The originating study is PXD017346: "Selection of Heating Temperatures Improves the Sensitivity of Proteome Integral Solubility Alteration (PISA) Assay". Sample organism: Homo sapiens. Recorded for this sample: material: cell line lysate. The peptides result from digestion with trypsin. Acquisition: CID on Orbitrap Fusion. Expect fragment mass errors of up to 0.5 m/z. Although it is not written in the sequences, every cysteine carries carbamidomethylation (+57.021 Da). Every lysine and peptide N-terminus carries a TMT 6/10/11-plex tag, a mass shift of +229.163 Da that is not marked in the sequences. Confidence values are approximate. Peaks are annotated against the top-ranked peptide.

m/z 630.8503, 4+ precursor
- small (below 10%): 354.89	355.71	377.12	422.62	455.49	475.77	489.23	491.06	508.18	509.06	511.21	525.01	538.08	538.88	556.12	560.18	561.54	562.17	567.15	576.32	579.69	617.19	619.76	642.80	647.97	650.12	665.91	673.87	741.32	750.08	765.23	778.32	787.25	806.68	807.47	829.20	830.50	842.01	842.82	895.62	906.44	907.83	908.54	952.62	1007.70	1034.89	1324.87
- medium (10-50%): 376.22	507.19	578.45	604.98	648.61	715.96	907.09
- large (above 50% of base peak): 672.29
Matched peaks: 376.22 y1, 377.12 y1 iso1, 489.23 y2-H2O, 507.19 y2, 508.18 y2 iso1, 578.45 y3, 750.08 b11++, 806.68 b12++, 906.44 b14++, 1007.70 b16++
Best match: LLVEHQAISFMLAEMAMK
Probability: 0.99
Theoretical neutral mass: 2519.3720 Da; Precursor error: +0.0 ppm; Bonds covered: 6 of 17; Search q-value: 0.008; Residues the ladder does not order: L1-M11, A13-E14